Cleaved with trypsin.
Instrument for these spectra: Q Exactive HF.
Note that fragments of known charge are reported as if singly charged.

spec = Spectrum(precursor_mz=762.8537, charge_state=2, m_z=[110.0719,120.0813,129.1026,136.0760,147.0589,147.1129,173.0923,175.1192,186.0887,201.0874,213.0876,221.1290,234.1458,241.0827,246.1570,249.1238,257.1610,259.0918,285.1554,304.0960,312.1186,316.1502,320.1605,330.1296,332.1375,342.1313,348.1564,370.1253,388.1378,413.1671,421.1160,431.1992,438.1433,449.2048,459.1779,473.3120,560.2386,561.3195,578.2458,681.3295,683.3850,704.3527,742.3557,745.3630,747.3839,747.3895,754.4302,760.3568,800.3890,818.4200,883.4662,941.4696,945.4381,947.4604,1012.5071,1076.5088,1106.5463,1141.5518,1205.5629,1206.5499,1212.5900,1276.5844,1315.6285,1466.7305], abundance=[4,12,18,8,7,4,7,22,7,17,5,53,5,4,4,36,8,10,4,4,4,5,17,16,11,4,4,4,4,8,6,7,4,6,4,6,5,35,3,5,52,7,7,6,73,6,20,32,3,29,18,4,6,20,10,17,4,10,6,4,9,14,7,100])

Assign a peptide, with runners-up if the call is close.
TFAEEEAPSGM(ox)LAR, confident, 99%

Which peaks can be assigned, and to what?
  747.3839 y7
  221.1290 a2
  683.3850 y7-CH4SO
  249.1238 b2
  818.4200 y8
  175.1192 y1
  947.4604 y9
  883.4662 y9-CH4SO
  320.1605 b3
  1076.5088 y10
  330.1296 internal-AEE
  1276.5844 y12
  120.0813 imm(F)
  1141.5518 y11-CH4SO
  1012.5071 y10-CH4SO
  1212.5900 y12-CH4SO
  449.2048 b4
  560.2386 b5-H2O
  388.1378 internal-EEE
  312.1186 internal-AEE-H2O
  370.1253 internal-EEE-H2O
  348.1564 internal-FAE
  246.1570 y2
  578.2458 b5

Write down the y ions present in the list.
y1, y2, y7, y8, y9, y10 and y12.